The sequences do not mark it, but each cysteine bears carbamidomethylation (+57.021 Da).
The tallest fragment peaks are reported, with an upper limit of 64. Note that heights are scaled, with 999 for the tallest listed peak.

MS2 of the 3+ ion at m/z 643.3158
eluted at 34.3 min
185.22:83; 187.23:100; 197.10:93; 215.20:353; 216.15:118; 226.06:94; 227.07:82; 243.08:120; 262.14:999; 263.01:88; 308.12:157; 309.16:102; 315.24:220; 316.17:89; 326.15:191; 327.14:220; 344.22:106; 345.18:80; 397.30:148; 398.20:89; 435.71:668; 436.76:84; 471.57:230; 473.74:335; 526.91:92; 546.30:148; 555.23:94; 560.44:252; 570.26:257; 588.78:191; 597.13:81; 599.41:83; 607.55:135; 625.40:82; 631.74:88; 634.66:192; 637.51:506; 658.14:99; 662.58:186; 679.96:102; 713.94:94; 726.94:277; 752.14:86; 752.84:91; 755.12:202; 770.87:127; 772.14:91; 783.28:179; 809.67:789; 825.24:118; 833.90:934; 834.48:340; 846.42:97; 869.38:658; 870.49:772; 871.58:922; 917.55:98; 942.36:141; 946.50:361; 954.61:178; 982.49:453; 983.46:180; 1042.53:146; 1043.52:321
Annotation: 262.14 (y2 +SR), 946.50 (y8), 473.74 (y8++), 679.96 (y12++), 570.26 (b5), 869.38 (b8 +ANN), 435.71 (b8++), 982.49 (b9 +L), 560.44 (b10++ +H), 588.78 (b11++ +G), 662.58 (b12++ +F), 726.94 (b13++ +E), 833.90 (b15++ +VD), 637.51 (precursor-H2O+++), 983.46 (b9 13C)
Possible identities: {"RLQGDANNLHGFEVDSR": 0.99}
Modified residues: none | Molecular formula: C80H126N28O28 | Calculated mass: 1926.9296 Da | Mass error: -2.1 ppm | Measured neutral mass: 1926.926 Da | Order not fixed by the main ion series: R1-D5, A6-N8, V14-D15, S16-R17

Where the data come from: The specimen is from Mus musculus. Protease used: trypsin. Recorded with HCD fragmentation (instrument: Orbitrap Eclipse). The fragment scans are low resolution (about ±0.5 m/z).